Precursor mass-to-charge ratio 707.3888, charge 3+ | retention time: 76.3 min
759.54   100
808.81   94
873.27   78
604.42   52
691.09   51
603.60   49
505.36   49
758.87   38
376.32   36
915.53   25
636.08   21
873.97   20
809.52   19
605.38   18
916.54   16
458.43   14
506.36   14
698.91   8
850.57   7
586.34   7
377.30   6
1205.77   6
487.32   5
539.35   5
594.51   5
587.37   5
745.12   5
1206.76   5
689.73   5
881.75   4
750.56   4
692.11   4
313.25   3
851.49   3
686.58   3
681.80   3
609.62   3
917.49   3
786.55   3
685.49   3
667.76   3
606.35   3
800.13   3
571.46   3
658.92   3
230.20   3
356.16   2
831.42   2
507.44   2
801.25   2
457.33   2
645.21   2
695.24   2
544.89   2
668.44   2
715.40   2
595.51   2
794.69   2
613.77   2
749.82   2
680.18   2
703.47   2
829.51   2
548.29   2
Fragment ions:
376.32  y1
505.36  y2
604.42  y3
703.47  y4
850.57  y5
1205.77  y8
603.60  y8++
457.33  b2
715.40  b4
786.55  b5
915.53  b6
458.43  b6++
571.46  b8++
636.08  b9++
758.87  b11++
808.81  b12++
873.27  b13++
487.32  y2-H2O
685.49  y4-H2O
658.92  y9-H2O++
377.30  y1 isotope
506.36  y2 isotope
605.38  y3 isotope
851.49  y5 isotope
916.54  b6 isotope
1206.76  y8 isotope
Candidate: K[TMT6plex]VEEAEPEEFVVEK[TMT6plex]
How sure: leaning
Next best: [TMT6plex]-KVEEAEPEEFVVEK[TMT6plex] (doubtful)
The peaks do not settle the modification site.
Observed mass: 2119.145 Da

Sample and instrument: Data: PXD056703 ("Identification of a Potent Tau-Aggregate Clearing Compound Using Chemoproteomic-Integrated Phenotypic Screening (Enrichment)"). Species of origin: Homo sapiens. Sample conditions: strain: SH-SY5Y; material: cell lysate; extract: streptavidin enrichment of probe-labelled proteins. Peptides were produced with trypsin as the protease. Setup: Orbitrap Fusion Lumos, CID. Fragment masses are of low resolution, good to about 0.5 m/z.